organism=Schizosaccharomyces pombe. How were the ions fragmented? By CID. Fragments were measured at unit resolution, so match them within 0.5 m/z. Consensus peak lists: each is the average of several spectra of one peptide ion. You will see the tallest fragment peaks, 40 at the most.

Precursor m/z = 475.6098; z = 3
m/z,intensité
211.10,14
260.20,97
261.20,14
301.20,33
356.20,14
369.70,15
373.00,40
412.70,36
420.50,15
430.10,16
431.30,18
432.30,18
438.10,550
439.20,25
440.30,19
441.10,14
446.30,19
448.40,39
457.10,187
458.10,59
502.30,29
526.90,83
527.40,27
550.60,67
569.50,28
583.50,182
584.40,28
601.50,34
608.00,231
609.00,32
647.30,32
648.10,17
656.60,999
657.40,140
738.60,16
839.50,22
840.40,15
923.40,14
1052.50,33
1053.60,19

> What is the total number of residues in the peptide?
It has 12 residues.

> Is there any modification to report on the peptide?
No, none to report.

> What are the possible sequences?
IPDFITHVLELK 0.95

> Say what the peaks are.
y11^2+ 656.60; y11^3+ 438.10; y10^2+ 608.00; b10^2+ 583.50; y2 260.20; y9^2+ 550.60; b7^2+ 412.70; y5 601.50; y5^2+ 301.20; y11-H2O^2+ 647.30; y4 502.30; y7 839.50; y7 M+1 840.40

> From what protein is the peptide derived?
Uncharacterized ABC transporter ATP-binding protein C323.04 (SPAC323.04, Q9UT95), residues 212 to 223.

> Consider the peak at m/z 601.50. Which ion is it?
m/z 601.50 corresponds to y5, i.e. the last 5 residues (VLELK), charge 1+.

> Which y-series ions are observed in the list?
y2, y4, y5, y7, y9, y10 and y11.

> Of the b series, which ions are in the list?
b7 and b10.